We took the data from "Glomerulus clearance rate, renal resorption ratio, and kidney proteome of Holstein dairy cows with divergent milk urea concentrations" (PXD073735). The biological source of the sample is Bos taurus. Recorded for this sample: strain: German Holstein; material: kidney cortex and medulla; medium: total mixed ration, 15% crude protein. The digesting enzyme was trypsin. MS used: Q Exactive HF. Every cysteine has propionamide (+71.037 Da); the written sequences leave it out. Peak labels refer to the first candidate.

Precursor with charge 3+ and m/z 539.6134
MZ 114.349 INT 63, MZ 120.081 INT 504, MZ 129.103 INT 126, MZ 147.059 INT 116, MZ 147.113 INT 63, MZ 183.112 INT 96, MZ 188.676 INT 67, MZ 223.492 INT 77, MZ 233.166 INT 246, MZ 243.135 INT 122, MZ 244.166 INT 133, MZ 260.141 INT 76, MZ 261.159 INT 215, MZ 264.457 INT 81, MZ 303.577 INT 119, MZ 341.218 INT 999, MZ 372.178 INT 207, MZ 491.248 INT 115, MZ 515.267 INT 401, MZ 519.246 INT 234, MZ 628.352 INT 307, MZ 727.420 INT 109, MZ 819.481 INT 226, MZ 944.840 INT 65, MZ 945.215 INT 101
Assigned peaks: {"147.113": "y1 +K", "244.166": "y2 +P", "341.218": "y3 +P", "515.267": "y4 +C", "628.352": "y5 +L", "727.420": "y6 +V", "243.135": "b2 +IE", "372.178": "b3 +E", "519.246": "b4 +F", "129.103": "y1-18", "233.166": "FL-28 internal", "261.159": "FL internal", "120.081": "F immonium"}
Match: IEEFLEEVLCPPK
Assignment confidence: 0.99
Also possible: none
Modified residues: only the fixed ones
Formula: C74H117N15O23S
Calculated monoisotopic mass: 1615.8167 Da
Mass error: +1.0 ppm
Intensity explained: 75%
Cleavages seen: 9 of 12
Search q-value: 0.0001
Species: Bos taurus
Measured neutral mass: 1615.818 Da
Order taken from the database: I1-E2, L5-E7